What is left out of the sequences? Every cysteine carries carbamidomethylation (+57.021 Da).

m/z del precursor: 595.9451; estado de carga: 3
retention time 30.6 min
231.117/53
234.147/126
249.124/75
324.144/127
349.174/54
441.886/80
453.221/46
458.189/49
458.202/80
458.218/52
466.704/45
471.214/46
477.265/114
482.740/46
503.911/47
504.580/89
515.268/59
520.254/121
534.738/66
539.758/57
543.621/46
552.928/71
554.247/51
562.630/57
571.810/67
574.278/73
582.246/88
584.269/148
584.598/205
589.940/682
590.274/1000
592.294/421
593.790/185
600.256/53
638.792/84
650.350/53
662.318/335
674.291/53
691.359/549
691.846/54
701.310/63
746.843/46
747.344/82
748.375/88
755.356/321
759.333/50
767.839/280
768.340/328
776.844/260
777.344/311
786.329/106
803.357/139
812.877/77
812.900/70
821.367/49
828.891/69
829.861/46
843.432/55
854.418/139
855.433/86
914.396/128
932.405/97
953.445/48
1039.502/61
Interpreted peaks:
y2	234.147
y3	349.174
y4	477.265
y5	592.294
y6	691.359
y7	854.418
y9	1039.502
y9++	520.254
y10++	593.790
y11++	662.318
y12++	755.356
y13++	828.891
y13+++	552.928
b4	600.256
b7	932.405
b7++	466.704
b12++	776.844
y5-H2O	574.278
y8-H2O++	482.740
y12-NH3++	746.843
b4-H2O	582.246
b6-H2O	786.329
b7-H2O	914.396
b7-NH3++	458.189
b12-H2O++	767.839
a2	249.124
prec-H2O+++	589.940
prec-NH3+++	590.274
internal WH	324.144
internal FWH	471.214
y12-NH3++ isotope	747.344
b12-H2O++ isotope	768.340
b12++ isotope	777.344
Leading candidate: EFWHFGQYVDKDSK (almost certain)
Modifications: none; Calculated mass: 1784.8158 Da; Precursor mass error: -1.3 ppm; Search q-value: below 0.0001; Protein match: 2OG-Fe(II) oxygenase (NU08_2252, A0A444VYT6); Residues: 99-112; Observed mass: 1784.813 Da

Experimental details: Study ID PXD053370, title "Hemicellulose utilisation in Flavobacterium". Species: Flavobacterium sp. F52. Conditions of this sample: strain: DSM2064 (UW101); material: whole cells; medium: minimal A medium with xyloglucan. The sample was digested using trypsin. Acquisition instrument: Orbitrap Fusion.